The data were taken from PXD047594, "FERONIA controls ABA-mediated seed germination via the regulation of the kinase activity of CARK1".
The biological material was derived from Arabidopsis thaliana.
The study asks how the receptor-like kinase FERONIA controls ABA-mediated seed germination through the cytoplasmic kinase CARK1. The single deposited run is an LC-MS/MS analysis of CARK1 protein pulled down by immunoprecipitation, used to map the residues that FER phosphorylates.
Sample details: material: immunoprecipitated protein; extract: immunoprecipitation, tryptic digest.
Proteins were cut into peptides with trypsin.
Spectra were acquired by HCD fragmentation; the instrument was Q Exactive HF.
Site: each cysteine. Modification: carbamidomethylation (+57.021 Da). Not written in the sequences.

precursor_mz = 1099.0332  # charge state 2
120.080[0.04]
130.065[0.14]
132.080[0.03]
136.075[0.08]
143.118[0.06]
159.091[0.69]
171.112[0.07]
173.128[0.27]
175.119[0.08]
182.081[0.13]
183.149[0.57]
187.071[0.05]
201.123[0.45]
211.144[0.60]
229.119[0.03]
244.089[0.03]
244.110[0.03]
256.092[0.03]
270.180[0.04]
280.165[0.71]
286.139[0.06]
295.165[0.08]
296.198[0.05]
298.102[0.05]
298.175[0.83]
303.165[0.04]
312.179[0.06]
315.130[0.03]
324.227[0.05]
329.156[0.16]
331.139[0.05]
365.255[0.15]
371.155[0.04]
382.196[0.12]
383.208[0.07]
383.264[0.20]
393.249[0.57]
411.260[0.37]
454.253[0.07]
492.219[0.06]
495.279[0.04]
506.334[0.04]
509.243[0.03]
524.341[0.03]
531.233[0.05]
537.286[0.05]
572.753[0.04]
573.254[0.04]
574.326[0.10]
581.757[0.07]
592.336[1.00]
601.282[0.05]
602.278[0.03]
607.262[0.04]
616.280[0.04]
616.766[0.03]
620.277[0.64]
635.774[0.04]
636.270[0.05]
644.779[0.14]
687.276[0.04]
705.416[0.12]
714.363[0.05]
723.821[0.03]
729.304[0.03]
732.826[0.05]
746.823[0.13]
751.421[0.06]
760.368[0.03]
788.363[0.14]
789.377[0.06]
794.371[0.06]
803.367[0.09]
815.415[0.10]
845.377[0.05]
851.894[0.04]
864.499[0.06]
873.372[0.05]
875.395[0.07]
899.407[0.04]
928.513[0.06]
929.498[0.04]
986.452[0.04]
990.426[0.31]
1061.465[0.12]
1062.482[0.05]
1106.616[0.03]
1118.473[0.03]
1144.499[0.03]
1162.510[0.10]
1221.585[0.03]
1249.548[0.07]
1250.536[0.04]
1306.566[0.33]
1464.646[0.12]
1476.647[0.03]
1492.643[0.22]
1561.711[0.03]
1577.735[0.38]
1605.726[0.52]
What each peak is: y1 +Y at 182.081 | y2 +L at 295.165 | y3 +S at 382.196 | y4 +L at 495.279 | y5 +P at 592.336 | y6 +L at 705.416 | b3 +RGD at 329.156 | b4 +Y at 492.219 | b5 +Q at 620.277 | b7 +PA at 788.363 | b8 +S at 875.395 | b9 +D at 990.426 | b10 +A at 1061.465 | b10^2 at 531.233 | b11 +T at 1162.510 | b11^2 at 581.757 | b12 +S at 1249.548 | b13 +G at 1306.566 | b14 +W at 1492.643 | b14^2 at 746.823 | b15 +L at 1605.726 | b15^2 at 803.367 | b16^2 +P at 851.894 | y5-18 at 574.326 | b11-18 at 1144.499 | b11-18^2 at 572.753 | b12-17^2 at 616.766 | b13-18^2 at 644.779 | a7 at 760.368 | a14 at 1464.646 | a15 at 1577.735 | int. LS-28 at 173.128 | int. LP-28 at 183.149 | int. DA at 187.071 | int. LS at 201.123 | int. LP at 211.144 | int. PLS-18 at 280.165 | int. PLS at 298.175 | int. LPL at 324.227 | int. SGW at 331.139 | int. PASD at 371.155 | int. LPLS at 411.260 | imm(Y) at 136.075 | imm(W) at 159.091 | b11-18^2 iso1 at 573.254
Peptide matches:
1) RGDYQPASDATSGWLPLSLY (confidence 99%)
Modifications: none; Calculated monoisotopic mass: 2196.0487 Da; Precursor error: +1.4 ppm; Backbone bonds with an ion: 16 of 19; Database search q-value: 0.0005; Termini: one end was not made by the enzyme; Residues the ladder does not order: R1-D3, P6-A7